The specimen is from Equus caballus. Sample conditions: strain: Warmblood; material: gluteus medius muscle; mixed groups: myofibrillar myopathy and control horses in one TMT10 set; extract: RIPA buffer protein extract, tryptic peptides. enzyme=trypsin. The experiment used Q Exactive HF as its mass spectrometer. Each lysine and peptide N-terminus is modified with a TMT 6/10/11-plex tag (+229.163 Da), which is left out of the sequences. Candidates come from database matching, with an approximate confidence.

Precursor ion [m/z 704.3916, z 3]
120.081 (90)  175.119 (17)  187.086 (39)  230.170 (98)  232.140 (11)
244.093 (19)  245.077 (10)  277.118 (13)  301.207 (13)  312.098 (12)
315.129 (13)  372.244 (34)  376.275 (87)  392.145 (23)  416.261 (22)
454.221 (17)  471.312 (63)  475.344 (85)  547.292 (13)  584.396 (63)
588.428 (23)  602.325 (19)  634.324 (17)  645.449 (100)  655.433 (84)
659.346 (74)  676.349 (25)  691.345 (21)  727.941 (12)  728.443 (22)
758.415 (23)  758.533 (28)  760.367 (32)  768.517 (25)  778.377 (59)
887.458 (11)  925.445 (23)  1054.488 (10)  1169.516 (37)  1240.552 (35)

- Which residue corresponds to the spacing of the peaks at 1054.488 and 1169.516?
  The separation is 115.028, consistent with aspartate (D) at residue mass 115.027.

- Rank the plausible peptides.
  SETSGSFEDALLGIVK (near certain)

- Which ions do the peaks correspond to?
  645.449 is y4; 230.170 is tag ion; 120.081 is imm. F; 376.275 is y1; 475.344 is y2; 778.377 is b6; 1169.516 is b9; 1240.552 is b10; 760.367 is b6-H2O; 758.533 is y5; 588.428 is y3; 392.145 is internal FED; 925.445 is b7; 691.345 is b5; 634.324 is b4; 277.118 is internal FE; 547.292 is b3; 245.077 is internal ED; 1054.488 is b8

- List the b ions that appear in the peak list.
  b3, b4, b5, b6, b7, b8, b9 and b10.